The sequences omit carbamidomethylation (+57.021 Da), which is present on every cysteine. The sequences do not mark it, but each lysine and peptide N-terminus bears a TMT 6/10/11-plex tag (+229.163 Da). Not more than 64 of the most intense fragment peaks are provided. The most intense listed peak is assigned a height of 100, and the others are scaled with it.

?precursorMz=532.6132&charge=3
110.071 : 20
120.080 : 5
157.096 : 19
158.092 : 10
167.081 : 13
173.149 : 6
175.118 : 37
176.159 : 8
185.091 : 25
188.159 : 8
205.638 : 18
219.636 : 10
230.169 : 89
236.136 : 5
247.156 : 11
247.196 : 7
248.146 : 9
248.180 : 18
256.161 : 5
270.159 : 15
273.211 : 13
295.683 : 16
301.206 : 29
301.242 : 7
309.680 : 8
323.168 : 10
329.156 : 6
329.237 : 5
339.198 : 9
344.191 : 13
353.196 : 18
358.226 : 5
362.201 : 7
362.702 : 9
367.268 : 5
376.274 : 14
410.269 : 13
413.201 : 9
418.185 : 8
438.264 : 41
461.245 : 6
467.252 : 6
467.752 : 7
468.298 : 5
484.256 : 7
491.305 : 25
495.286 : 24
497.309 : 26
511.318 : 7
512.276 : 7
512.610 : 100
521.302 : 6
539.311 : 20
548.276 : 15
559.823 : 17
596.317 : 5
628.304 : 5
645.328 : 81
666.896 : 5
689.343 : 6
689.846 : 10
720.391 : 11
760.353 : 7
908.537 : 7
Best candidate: AHTPSIDPSSQAR, 99%
Modified residues: only the fixed ones
Mass error: -5.5 ppm
Bond coverage: 9 of 12
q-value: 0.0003
Neutral mass: 1594.818 Da
Residues whose order the peaks leave open: P4-S5, S10-A12
Labelled peaks: y1 = 175.118, y4 = 461.245, y5 = 548.276, y6 = 645.328, y6^2 = 323.168, y7 = 760.353, b1 = 301.206, b2 = 438.264, b2^2 = 219.636, b3 = 539.311, b3^2 = 270.159, b5^2 = 362.201, y1-NH3 = 158.092, y6-NH3 = 628.304, b3-H2O = 521.302, b4-H2O^2 = 309.680, b5-H2O^2 = 353.196, b7-H2O^2 = 467.252, a1 = 273.211, a2 = 410.269, a3 = 511.318, int. PSID = 413.201, immonium H = 110.071, cleaved tag = 230.169, b7-H2O^2 isotope = 467.752

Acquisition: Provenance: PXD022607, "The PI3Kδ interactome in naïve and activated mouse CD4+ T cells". Derived from Mus musculus. The sample: material: CD4+ T cell blasts; extract: streptavidin affinity purification; mixed: p110δ-AviTag vs control pull-down, unstimulated vs TCR-stimulated. Protein cleavage by trypsin. Note that the data were acquired on Q Exactive Plus with HCD fragmentation.